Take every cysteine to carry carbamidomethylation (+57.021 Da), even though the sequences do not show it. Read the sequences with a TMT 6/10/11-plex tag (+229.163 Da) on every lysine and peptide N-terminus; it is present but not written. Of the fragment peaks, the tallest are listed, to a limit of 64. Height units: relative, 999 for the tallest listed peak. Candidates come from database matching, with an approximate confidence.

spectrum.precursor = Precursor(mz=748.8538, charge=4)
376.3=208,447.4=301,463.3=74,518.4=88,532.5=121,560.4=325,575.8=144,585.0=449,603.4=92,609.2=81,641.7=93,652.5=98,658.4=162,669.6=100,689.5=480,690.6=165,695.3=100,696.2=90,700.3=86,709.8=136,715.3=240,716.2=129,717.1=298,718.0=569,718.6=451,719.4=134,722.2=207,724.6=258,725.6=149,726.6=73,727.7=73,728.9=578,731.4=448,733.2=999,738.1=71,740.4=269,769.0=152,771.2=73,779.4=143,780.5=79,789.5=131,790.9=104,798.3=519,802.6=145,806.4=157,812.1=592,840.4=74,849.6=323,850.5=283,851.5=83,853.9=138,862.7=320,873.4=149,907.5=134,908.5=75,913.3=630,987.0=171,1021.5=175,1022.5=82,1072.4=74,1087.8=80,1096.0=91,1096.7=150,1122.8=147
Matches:
- CQTCAGNM(ox)TECPGHFGHIELAK - 0.99
Modified residues: oxidation on M8 | Monoisotopic mass: 2991.3865 Da | Matched intensity: 49% | From protein: DNA-directed RNA polymerase II subunit RPB1 (POLR2A, P24928) | Species: Homo sapiens
Peak assignments:
376.3,y1
447.4,y2
518.4,b2
560.4,y3
585.0,b8++
658.4,y15+++
669.6,y10++
689.5,y4
690.6,y4 M+1
718.0,y11++
731.4,b17+++
779.4,b4
780.5,b4 M+1
798.3,y12++
802.6,y5
812.1,b19+++
849.6,b20+++
862.7,y13++
907.5,b6
908.5,b6 M+1
913.3,y14++
1021.5,b7
1022.5,b7 M+1
1072.4,y17++
1096.0,b17++

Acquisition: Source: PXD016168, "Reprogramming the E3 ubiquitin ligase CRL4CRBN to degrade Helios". The biological material was derived from Homo sapiens. Experimental condition: run type: fraction series; strain: Jurkat; material: cells; health: T-cell acute lymphoblastic leukemia cell line; time: 4 hours; tmt channels: vehicle (DMSO) x3, ALV1 1 µM, ALV2 1 µM; fraction: 18. Protease for the digest: trypsin. Mass spectrometer Orbitrap Fusion Lumos, fragmentation CID. Expect fragment mass errors of up to 0.5 m/z.